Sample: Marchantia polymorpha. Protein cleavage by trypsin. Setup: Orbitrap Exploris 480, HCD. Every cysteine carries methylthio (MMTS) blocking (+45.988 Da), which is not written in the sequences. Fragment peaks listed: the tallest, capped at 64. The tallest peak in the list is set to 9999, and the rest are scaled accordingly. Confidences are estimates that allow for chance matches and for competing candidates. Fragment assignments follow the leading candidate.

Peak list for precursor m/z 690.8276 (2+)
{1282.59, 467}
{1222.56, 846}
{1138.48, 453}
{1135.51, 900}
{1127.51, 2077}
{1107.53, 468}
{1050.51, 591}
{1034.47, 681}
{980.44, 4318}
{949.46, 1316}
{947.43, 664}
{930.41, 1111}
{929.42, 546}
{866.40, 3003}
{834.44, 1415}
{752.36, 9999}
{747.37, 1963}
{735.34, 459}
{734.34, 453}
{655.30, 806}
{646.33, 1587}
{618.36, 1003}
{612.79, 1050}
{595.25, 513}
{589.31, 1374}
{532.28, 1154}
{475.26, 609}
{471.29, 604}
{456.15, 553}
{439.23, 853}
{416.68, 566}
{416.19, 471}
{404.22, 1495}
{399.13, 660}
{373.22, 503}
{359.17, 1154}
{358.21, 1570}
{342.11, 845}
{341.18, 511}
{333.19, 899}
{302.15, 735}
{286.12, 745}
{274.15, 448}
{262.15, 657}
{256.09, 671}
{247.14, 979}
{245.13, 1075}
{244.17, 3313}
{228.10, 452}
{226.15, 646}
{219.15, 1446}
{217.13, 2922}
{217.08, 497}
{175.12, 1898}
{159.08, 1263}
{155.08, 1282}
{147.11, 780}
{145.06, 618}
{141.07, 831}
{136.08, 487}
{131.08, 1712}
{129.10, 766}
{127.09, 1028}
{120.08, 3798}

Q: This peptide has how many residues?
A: Length: 12 residues.

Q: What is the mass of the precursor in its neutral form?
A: 1379.641 Da; that is (m/z − 1.00728) times 2.

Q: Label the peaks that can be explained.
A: 120.08 [F immonium] | 129.10 [a2] | 136.08 [Y immonium] | 175.12 [y1] | 226.15 [a3] | 302.15 [internal GPF] | 359.17 [internal PFN] | 416.19 [internal GPFN] | 439.23 [y3] | 612.79 [y10 2+] | 655.30 [y5] | 734.34 [y6-H2O] | 735.34 [y6-NH3] | 752.36 [y6] | 866.40 [y7] | 980.44 [y8] | 1127.51 [y9]

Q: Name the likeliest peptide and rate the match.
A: VGPFNNPSETYR - 99%

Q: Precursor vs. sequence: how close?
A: Since the calculated m/z is 690.8308, the error works out to -4.6 ppm.